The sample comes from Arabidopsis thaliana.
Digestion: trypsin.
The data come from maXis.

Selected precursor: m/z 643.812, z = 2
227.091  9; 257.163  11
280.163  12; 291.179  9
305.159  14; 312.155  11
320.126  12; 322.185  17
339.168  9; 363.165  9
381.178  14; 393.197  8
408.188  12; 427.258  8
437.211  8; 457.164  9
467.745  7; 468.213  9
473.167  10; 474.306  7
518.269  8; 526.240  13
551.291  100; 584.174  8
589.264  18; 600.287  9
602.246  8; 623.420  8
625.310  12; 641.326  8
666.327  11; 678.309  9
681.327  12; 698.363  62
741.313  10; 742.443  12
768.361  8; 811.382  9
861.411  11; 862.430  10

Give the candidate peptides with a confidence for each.
1. (pyro)-QISNYFTQFR | secure, 99%

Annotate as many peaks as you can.
305.159,y2-NH3
312.155,b3
322.185,y2
408.188,b4-H2O
551.291,y4
589.264,b5
681.327,y5-NH3
698.363,y5
861.411,y6

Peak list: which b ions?
b3 and b5.

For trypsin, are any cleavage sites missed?
Missed sites: 0.

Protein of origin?
Protein CHROMATIN REMODELING 19 (ETL1, Q9ZUL5), residues 502 to 511 (shared; other genes: 2).